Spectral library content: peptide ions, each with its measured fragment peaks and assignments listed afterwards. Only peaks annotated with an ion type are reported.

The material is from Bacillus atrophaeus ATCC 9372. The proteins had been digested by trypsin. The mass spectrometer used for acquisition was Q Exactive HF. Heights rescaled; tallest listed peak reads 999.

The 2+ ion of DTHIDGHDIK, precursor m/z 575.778
84.081	372	immonium K-NH3
86.097	355	immonium L/I
110.072	638	immonium H
129.102	677	y1-H2O
147.113	887	y1
239.114	246	internal TH
260.197	999	y2
336.129	285	b3-H2O
354.140	489	b3
388.664	259	b7(2+)
446.183	614	b8(2+)
467.742	643	y8(2+)
566.777	331	precursor-H2O(2+)
684.326	391	y6
797.412	469	y7
891.357	450	b8
Estimated confidence: 99%

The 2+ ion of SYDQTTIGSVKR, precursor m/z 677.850
175.118	217	y1
223.108	999	a2
251.100	234	b2
486.779	270	y9-NH3(2+)
546.333	698	y5
552.801	350	y10(2+)
659.419	223	y6
760.466	422	y7
861.510	616	y8
1104.600	352	y10
Estimated confidence: 99%

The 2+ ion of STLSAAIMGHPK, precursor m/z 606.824
84.081	549	immonium K-NH3
86.097	937	immonium L/I
110.071	313	immonium H
129.102	999	y1-H2O
147.112	195	y1
189.085	187	b2
244.164	212	y2
284.160	213	b3-H2O
389.198	183	b4
753.398	456	y7
824.440	443	y8
911.474	415	y9
Estimated confidence: 99%

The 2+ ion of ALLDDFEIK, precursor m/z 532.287
84.045	66	immonium E-H2O
84.081	51	immonium K-NH3
86.097	999	immonium L/I
88.040	13	immonium D
102.055	99	immonium E
120.081	43	immonium F
129.102	59	y1-H2O
130.086	21	y1-NH3
147.112	46	y1
157.133	469	a2
185.128	189	b2
199.180	39	internal LL-CO
201.123	91	internal LD-CO
227.174	11	internal LL
229.117	81	internal LD
231.060	14	internal DD
235.107	15	internal DF-CO
243.133	12	internal EI
260.196	74	y2
263.101	11	internal DF
277.117	31	internal FE
344.142	68	internal LDD
371.229	16	y3-H2O
378.128	27	internal DDF
389.238	18	y3
392.144	33	internal DFE
491.213	13	internal LDDF
507.171	52	internal DDFE
536.309	50	y4
651.328	71	y5
766.361	150	y6
879.444	199	y7
Estimated confidence: 99%